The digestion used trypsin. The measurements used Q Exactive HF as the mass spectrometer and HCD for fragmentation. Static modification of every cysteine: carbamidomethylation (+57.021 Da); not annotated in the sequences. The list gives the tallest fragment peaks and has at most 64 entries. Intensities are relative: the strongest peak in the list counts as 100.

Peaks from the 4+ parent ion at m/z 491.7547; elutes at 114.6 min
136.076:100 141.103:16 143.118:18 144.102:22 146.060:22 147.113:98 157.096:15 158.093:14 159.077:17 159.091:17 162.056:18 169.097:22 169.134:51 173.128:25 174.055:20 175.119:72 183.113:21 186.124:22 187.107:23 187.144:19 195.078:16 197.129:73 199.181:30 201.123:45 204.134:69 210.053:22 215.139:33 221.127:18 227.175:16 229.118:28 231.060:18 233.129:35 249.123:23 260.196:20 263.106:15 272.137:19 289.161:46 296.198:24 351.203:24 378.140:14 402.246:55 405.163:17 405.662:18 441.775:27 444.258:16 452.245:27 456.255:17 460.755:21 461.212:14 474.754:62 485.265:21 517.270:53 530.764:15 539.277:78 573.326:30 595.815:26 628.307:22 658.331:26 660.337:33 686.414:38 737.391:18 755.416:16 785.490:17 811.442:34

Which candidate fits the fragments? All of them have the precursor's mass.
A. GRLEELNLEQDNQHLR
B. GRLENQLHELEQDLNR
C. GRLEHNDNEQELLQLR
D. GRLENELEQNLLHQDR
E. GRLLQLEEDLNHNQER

It's B: GRLENQLHELEQDLNR. Matched b and y ion counts: 2 for A, 10 for B, 2 for C, 2 for D and 1 for E.

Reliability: 0.99
Labelled peaks: 158.093: y1-NH3, 175.119: y1, 272.137: y2-NH3, 289.161: y2, 402.246: y3, 456.255: b4, 474.754: b8++, 517.270: y4, 530.764: b9-NH3++, 539.277: b9++, 595.815: b10++, 628.307: y5-NH3, 660.337: b11++, 811.442: b7